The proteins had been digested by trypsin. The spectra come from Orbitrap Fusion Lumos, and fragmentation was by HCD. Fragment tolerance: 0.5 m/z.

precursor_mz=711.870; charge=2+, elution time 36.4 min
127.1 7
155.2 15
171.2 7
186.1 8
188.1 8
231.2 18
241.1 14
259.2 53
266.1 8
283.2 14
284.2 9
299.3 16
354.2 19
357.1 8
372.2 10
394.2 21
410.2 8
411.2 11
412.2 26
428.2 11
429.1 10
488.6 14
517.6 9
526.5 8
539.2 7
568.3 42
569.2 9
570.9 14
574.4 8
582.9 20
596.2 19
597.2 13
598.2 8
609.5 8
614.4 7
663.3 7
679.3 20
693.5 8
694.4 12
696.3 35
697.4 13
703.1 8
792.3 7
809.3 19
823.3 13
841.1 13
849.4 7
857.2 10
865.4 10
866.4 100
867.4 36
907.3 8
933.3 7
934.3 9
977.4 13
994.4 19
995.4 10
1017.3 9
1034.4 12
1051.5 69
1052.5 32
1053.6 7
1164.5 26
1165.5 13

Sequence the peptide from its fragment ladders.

Neutral mass 1421.725 Da (precursor m/z 711.870, 2+).

The y series is read from the C-terminus and starts from water plus a proton (19.018):
y(n) 155.2: +136.2 = an unresolved gap
y(n) 283.2: +128.0 = K/Q
y(n) 412.2: +129.0 = E
y(n) 568.3: +156.1 = a gap (could be R, or G + V, in either order)
y(n) 696.3: +128.0 = K/Q
y(n) 809.3: +113.0 = L/I
y(n) 866.4: +57.1 = G
y(n) 1051.5: +185.1 = a gap (could be A + N, or G + K/Q, in either order)
y(n) 1164.5: +113.0 = L/I
Final y -> MH+: 258.2 = perhaps E + E

The b series goes from the N-terminus, and its starting value is a proton (1.007):
b2 259.2: +258.2 = perhaps E + E
b3 372.2: +113.0 = L/I
b(n) 614.4: +242.2 = a gap (could be E + L/I, or K/Q + N, in either order)

Combined: [258.2]L[185.1]GL(K/Q)[156.1]E(K/Q)[136.2]. These steps give only the mass of each gap. Each L may be isoleucine.

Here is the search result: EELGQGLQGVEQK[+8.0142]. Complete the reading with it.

The gap of 258.2 is EE, calculated 258.085.
The gap of 185.1 is GQ, calculated 185.080.
The gap of 156.1 is GV, calculated 156.090.
The gap of 136.2 is K[+8.0142], calculated 136.109.
Peptide mass: 1421.724 Da (calculated).

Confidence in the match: 0.99
Annotation:
866.4,y8
1051.5,y10
259.2,b2
568.3,y5
867.4,y8 isotope
696.3,y6
1052.5,y10 isotope
412.2,y3
1164.5,y11
394.2,y3-H2O
582.9,y11++
679.3,y6-NH3
354.2,b3-H2O
809.3,y7
994.4,y9 or b10-NH3
596.2,b6-H2O
231.2,a2
155.2,y1
241.1,b2-H2O
283.2,y2
697.4,y6 isotope
1165.5,y11 isotope
977.4,y9-NH3
1034.4,y10-NH3
411.2,b4-H2O
372.2,b3
569.2,y5 isotope
266.1,y2-NH3
703.1,precursor-H2O++
526.5,y10++
849.4,y8-NH3
539.2,b5-H2O
614.4,b6
792.3,y7-NH3